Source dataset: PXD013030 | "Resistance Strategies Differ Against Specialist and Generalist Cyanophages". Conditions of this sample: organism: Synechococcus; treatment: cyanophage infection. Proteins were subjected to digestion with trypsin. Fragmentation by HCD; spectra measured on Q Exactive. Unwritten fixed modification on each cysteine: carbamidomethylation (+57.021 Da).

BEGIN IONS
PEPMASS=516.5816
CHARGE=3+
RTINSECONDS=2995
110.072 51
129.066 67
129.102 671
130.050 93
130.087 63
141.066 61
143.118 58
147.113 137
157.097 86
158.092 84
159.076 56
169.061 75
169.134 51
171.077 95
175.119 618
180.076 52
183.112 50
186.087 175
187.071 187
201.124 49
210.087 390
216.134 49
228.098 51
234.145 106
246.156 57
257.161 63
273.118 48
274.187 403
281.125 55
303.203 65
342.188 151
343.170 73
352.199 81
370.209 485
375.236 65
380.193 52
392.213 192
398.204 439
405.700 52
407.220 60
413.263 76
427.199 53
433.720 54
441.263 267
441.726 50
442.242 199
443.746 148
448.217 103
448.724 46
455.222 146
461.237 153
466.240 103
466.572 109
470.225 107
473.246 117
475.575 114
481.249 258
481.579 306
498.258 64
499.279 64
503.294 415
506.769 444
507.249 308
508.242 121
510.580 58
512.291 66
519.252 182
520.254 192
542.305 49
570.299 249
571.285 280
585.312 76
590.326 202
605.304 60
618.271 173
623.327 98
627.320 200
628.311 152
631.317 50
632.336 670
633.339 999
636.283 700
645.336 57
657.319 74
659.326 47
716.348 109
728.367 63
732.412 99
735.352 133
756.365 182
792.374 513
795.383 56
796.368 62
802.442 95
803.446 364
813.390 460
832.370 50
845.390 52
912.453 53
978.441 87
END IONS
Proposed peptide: RGQVEGQ[+0.9840]GVEDGTSK
Reliability: 80%
Runners-up: RGQ[+0.9840]VEGQGVEDGTSK 10%
The peaks do not settle the modification site.
Observed mass: 1546.723 Da
Labelled peaks for the leading candidate: 636.283 y6+ | 129.102 y1-H2O+ | 792.374 y8+ | 813.390 b8+ | 441.263 b4+ | 570.299 b5+ | 627.320 b6+ | 392.213 y4+ | 756.365 b7+ | 618.271 y6-H2O+ | 342.188 b3+ | 147.113 y1+ | 735.352 y7+ | 234.145 y2+ | 448.217 b9-NH3++ | 978.441 y10+ | 413.263 a4+ | 728.367 a7+ | 130.087 y1-NH3+ | 510.580 parent-H2O+++ | 795.383 b8-H2O+ | 912.453 b9+ | 542.305 a5+ | 216.134 y2-H2O+